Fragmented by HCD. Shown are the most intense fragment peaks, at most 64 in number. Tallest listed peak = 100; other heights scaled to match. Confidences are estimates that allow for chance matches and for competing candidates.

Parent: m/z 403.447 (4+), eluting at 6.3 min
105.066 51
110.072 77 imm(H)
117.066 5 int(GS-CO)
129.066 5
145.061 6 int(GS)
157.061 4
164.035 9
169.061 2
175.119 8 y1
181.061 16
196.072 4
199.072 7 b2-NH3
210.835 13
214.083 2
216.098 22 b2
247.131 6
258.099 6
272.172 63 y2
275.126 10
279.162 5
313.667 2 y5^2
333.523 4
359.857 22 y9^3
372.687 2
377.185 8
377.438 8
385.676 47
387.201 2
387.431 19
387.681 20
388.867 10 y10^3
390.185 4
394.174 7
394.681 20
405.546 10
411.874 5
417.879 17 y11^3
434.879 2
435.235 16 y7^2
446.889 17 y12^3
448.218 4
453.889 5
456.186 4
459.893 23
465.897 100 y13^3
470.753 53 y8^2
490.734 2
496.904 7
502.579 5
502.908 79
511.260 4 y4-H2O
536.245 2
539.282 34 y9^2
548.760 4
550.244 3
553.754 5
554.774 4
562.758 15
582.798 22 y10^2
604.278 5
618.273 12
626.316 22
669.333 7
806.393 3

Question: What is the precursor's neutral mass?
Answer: In daltons, 1609.759, from (m/z − 1.00728) × 4.

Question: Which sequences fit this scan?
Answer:
* SQGSSSHASRPQEPR | 99%

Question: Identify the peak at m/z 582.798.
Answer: Ion y10^2 is the peak at m/z 582.798: the last 10 residues (SHASRPQEPR), charge 2+.